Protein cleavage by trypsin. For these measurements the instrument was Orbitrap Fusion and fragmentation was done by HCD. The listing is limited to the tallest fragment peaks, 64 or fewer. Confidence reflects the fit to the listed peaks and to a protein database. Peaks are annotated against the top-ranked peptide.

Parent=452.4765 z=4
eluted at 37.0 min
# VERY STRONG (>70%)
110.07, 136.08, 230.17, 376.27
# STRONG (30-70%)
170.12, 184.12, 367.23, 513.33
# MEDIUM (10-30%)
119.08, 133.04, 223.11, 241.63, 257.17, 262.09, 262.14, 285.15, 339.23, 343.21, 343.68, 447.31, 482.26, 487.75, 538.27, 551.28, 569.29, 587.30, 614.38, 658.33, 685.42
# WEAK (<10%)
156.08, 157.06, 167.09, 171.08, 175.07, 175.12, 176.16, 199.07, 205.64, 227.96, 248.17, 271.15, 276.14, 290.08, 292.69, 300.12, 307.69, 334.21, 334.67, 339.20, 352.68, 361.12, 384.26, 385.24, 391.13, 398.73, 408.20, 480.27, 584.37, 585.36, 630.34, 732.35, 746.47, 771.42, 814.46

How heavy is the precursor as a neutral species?
Evaluating 4 × (m/z − 1.00728) gives 1805.877 Da.

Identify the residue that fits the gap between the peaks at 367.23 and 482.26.
It works out to 115.03, which fits asparagine (N) with deamidation (residue mass 115.03).

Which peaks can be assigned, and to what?
376.27 = y1, 513.33 = y2, 257.17 = y2++, 614.38 = y3, 307.69 = y3++, 685.42 = y4, 343.21 = y4++, 814.46 = y5, 487.75 = y6++, 538.27 = y7++, 367.23 = b1, 184.12 = b1++, 482.26 = b2, 241.63 = b2++, 569.29 = b3, 285.15 = b3++, 732.35 = b4, 334.21 = y4-H2O++, 398.73 = y5-H2O++, 551.28 = b3-H2O, 276.14 = b3-H2O++, 408.20 = b5-H2O++, 339.23 = a1, 262.09 = internal TC(cam), 290.08 = internal C(cam)E, 361.12 = internal C(cam)EA, 391.13 = internal TC(cam)E, 110.07 = immonium H, 133.04 = immonium C(cam), 136.08 = immonium Y, 230.17 = whole tag

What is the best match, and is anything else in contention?
(tmt)-HN(deam)SYTC(cam)EATHK(tmt), probability 99%

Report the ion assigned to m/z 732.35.
That peak, m/z 732.35, is b4: the first 4 residues (HNSY), charge 1+.

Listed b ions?
b1, b2, b3 and b4.